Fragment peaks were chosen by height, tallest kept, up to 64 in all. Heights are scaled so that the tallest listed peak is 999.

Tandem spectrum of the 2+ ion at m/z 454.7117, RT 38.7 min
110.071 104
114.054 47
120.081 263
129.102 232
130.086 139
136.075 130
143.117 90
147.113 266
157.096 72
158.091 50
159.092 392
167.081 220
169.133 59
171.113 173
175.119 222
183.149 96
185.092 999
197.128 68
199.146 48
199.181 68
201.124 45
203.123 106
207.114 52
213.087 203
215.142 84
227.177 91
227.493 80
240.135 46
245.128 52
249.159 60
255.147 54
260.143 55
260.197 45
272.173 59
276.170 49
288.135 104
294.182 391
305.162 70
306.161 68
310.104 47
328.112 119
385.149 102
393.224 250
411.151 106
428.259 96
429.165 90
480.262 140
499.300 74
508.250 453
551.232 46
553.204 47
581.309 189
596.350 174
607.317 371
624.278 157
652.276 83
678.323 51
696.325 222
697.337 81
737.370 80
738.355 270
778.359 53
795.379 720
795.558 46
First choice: [Delta:H(2)C(2)]-DADTWFK (prob. 85%)
Error: +1.4 ppm
Intensity explained: 39%
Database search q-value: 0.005
Precursor neutral mass: 907.409 Da
Matched peaks:
114.05	a1
120.08	imm F
129.10	y1-H2O
130.09	y1-NH3
147.11	y1
159.09	imm W
185.09	a2
213.09	b2
276.17	y2-H2O
294.18	y2
310.10	b3-H2O
328.11	b3
411.15	b4-H2O
429.17	b4
480.26	y3
581.31	y4
678.32	y5-H2O

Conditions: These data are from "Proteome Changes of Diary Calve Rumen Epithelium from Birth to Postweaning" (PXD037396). The biological material was derived from Bos taurus. Recorded for this sample: strain: Holstein; material: rumen epithelium. Cleavage enzyme: trypsin. Instrument = Q Exactive HF; fragmentation = HCD.